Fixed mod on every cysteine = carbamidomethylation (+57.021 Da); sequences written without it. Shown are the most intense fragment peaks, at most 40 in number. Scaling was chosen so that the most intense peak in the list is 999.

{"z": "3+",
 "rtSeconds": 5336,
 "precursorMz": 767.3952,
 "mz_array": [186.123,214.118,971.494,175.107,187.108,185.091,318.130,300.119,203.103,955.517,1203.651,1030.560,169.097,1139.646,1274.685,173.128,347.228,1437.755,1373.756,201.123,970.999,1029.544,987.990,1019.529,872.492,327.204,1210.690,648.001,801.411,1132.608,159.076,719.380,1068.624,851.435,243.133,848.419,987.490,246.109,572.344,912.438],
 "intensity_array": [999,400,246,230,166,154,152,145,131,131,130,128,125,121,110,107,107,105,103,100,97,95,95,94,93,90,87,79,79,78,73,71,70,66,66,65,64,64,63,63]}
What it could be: {"NVLSNATYYAALM(+15.99)SGRPQSLK": "firm, 99%"}
Share of listed intensity explained: 57% | Backbone bonds with an ion: 11 of 20 | Protein: Soluble lytic murein transglycosylase (Rmet_0176, Q1LS14) | Protein positions: 618-638 | Measured neutral mass: 2299.164 Da | Order not fixed by the main ion series: N1-V2, S4-A6, T7-Y8, S14-R16, P17-Q18, S19-K21
Fragment annotation:
173.128: int LS-CO
186.123: a2
201.123: int LS
214.118: b2
327.204: b3
347.228: y3
572.344: y5
719.380: y13++
851.435: y15++
872.492: y8
987.490: y18++
987.990: y18++ isotope
1019.529: y9
1132.608: y10
1139.646: y11-CH4SO
1203.651: y11
1210.690: y12-CH4SO
1274.685: y12
1373.756: y13-CH4SO
1437.755: y13

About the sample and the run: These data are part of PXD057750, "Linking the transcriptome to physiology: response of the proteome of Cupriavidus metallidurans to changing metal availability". The sample was taken from Cupriavidus metallidurans CH34. Recorded for this sample: medium: Tris-buffered mineral salt medium with sodium gluconate. The proteins were cleaved with trypsin. Setup: Orbitrap Exploris 480, HCD.